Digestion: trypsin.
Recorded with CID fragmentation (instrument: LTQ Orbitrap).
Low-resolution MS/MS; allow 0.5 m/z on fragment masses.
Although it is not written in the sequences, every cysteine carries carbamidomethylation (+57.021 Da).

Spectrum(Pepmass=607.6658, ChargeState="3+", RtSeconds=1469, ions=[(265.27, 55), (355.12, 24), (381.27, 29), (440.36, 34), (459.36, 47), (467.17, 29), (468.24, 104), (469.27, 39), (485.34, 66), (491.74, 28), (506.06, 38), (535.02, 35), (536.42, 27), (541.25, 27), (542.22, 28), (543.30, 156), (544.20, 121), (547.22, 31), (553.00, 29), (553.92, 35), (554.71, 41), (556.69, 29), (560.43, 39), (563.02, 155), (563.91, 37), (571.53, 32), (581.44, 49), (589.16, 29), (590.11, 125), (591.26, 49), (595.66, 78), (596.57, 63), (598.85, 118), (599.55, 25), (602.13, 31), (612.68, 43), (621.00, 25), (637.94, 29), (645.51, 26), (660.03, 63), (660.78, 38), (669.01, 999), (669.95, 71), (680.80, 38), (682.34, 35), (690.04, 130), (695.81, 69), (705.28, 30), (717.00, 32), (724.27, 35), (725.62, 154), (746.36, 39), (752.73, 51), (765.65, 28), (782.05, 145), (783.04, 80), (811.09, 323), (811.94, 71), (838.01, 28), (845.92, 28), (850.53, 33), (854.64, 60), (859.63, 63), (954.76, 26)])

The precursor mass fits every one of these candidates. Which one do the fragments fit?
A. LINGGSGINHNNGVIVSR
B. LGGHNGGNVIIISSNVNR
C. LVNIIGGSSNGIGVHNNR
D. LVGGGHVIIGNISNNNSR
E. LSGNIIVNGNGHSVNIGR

E fits best.

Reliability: near certain, 99%
Assignments:
- 459.36: y4
- 468.24: b5-NH3 or y9-H2O^2
- 485.34: b5
- 563.02: y11^2
- 645.51: y6
- 669.01: y13^2
- 725.62: y14^2
- 811.09: y16^2